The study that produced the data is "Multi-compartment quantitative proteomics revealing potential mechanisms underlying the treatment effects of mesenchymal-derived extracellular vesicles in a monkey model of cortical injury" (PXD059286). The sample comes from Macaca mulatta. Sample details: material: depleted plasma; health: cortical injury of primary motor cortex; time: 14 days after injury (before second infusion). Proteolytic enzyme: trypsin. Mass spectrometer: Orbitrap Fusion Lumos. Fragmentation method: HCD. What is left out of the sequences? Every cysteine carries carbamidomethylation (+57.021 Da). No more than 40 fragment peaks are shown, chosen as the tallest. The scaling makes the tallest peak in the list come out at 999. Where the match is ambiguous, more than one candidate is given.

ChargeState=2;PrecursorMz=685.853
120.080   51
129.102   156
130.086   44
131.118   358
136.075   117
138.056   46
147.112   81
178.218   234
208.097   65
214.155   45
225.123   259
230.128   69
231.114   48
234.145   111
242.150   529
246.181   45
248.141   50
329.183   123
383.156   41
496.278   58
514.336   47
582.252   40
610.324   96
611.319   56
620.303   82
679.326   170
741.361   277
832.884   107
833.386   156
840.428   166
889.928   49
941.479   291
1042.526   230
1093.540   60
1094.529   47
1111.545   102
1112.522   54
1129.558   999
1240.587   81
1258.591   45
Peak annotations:
129.102: y1-H2O
130.086: y1-NH3
136.075: Imm-Y
147.112: y1
214.155: a2
225.123: b2-NH3
242.150: b2
246.181: y2
329.183: b3
496.278: y4
610.324: y5
620.303: y11-H2O++
741.361: y6
840.428: y7
941.479: y8
1042.526: y9
1111.545: y10-H2O
1112.522: y10-NH3
1129.558: y10
1240.587: y11-NH3
Likeliest peptide: LQSTTVMNSYVK (99%)
PTMs: none | Matched intensity: 67% | Bonds covered: 9 of 11 | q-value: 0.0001 | Neutral mass: 1369.691 Da | Order not shown by the fragments: L1-Q2, S9-Y10